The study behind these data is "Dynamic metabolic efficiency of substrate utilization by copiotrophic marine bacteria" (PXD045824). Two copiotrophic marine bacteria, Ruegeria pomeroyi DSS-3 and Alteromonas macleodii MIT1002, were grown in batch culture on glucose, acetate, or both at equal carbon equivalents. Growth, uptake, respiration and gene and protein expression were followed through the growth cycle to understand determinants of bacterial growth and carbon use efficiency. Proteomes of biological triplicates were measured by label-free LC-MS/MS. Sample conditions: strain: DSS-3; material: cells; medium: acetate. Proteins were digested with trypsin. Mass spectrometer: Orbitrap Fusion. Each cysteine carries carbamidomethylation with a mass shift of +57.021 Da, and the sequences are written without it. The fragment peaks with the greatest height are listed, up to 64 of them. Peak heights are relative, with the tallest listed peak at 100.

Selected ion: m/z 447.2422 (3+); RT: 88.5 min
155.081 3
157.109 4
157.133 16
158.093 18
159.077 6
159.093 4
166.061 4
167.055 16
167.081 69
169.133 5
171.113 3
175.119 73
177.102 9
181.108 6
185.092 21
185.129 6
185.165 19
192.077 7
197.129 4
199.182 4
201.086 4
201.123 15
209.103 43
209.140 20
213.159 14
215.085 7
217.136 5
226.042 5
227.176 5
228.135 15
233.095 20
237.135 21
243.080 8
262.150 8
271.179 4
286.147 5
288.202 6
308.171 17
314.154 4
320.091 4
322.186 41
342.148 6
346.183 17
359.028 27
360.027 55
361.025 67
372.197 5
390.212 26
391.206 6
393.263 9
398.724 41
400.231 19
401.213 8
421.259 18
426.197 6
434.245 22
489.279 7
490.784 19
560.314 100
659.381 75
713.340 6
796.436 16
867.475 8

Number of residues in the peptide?
12 residues in total.

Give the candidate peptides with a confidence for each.
EMVLAHVLTGNR
Reliability: secure
Competing matches: none in contention

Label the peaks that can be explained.
| m/z | ion |
|---|---|
| 157.109 | y1-H2O |
| 158.093 | y1-NH3 |
| 175.119 | y1 |
| 233.095 | a2 |
| 243.080 | b2-H2O |
| 308.171 | internal AHV |
| 322.186 | internal LAH |
| 342.148 | b3-H2O |
| 346.183 | y3 |
| 390.212 | y7-NH3 2+ |
| 398.724 | y7 2+ |
| 434.245 | y8 2+ |
| 490.784 | y9 2+ |
| 560.314 | y5 |
| 659.381 | y6 |
| 796.436 | y7 |
| 867.475 | y8 |